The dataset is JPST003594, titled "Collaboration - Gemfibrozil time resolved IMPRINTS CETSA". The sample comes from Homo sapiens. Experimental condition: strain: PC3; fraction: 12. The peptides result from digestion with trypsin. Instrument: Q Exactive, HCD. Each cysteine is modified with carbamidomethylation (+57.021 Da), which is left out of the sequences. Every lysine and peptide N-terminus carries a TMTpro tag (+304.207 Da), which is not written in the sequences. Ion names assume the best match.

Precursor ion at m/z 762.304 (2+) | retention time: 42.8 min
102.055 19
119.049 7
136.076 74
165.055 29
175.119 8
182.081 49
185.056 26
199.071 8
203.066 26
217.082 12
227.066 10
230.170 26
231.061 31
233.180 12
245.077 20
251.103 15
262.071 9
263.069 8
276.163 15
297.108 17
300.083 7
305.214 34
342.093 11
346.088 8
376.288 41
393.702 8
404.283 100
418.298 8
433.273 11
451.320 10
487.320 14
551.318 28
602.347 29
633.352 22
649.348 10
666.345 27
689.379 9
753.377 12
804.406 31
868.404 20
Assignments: b1 404.283 | imm. Y 136.076 | y1 182.081 | a1 376.288 | intact tag 305.214 | int(DD) 231.061 | b5-CH4SO 804.406 | b3-CH4SO 602.347 | b2 551.318 | b3 666.345 | int(DS) 203.066 | int(DS-H2O) 185.056 | b5 868.404 | int(DE) 245.077 | imm. E 102.055 | y2 297.108 | b2-CH4SO 487.320 | b4 753.377 | int(DE-CO) 217.082 | int(DE-H2O) 227.066 | b4-CH4SO 689.379 | int(DDD) 346.088 | int(M(ox)D) 263.069
What it could be: {"VM(ox)DSDEDDDY": 0.99}
PTMs: oxidation on M2 | Elemental formula: C55[13C]7H91N11[15N]2O29S | Explained intensity: 75% | Bonds covered: 7 of 9 | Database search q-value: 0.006 | Source protein: Programmed cell death protein 5 (PDCD5, O14737) | Residues: 116-125 | Organism: Homo sapiens | Residues whose order the peaks leave open: E6-D8